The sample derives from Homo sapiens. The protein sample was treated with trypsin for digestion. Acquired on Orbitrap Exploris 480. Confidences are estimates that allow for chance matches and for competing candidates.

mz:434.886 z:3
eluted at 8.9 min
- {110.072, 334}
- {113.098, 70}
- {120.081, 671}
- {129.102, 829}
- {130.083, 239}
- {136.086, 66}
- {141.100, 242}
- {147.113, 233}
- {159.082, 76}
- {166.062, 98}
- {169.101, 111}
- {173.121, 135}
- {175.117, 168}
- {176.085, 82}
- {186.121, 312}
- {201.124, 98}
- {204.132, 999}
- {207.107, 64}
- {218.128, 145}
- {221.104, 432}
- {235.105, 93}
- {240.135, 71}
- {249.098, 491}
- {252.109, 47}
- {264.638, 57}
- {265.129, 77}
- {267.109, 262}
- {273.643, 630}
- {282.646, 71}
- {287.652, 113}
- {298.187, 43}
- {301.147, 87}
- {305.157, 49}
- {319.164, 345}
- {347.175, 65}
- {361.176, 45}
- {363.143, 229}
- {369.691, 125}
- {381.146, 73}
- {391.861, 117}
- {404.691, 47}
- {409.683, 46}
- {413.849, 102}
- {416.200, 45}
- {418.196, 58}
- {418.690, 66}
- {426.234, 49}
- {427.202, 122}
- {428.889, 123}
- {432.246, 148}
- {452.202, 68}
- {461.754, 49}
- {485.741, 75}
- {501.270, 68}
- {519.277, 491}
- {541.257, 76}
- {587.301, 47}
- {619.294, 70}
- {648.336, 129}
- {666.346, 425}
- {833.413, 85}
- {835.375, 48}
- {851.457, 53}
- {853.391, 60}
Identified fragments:
m/z 147.113: y1 +K
m/z 204.132: y2 +G
m/z 319.164: y3 +D
m/z 432.246: y4 +L
m/z 519.277: y5 +S
m/z 666.346: y6 +F
m/z 851.457: y7 +K[Carbamidomethyl]
m/z 426.234: y7^2+
m/z 461.754: y8^2+ +A
m/z 587.301: y10^2+ +HN
m/z 267.109: b2 +EH
m/z 381.146: b3 +N
m/z 129.102: y1-H2O
m/z 301.147: y3-H2O
m/z 501.270: y5-H2O
m/z 648.336: y6-H2O
m/z 249.098: b2-H2O
m/z 363.143: b3-H2O
m/z 619.294: b5-H2O
m/z 853.391: b7-H2O
m/z 427.202: b7-H2O^2+
m/z 541.257: b9-H2O^2+
m/z 428.889: parent-H2O^3+
m/z 201.124: int(SL)
m/z 252.109: int(HN)
m/z 110.072: Imm-H
m/z 120.081: Imm-F
Sequence: EHNAK[Carbamidomethyl]FSLDGK (confidence 90%)
PTMs: carbamidomethylation on K5
Molecular formula: C56H87N17O19
Share of listed intensity explained: 60%
Bonds covered: 10 of 10
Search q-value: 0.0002
From protein: Apolipoprotein B-100 (APOB, P04114)
Precursor neutral mass: 1301.636 Da
Order not shown by the fragments: none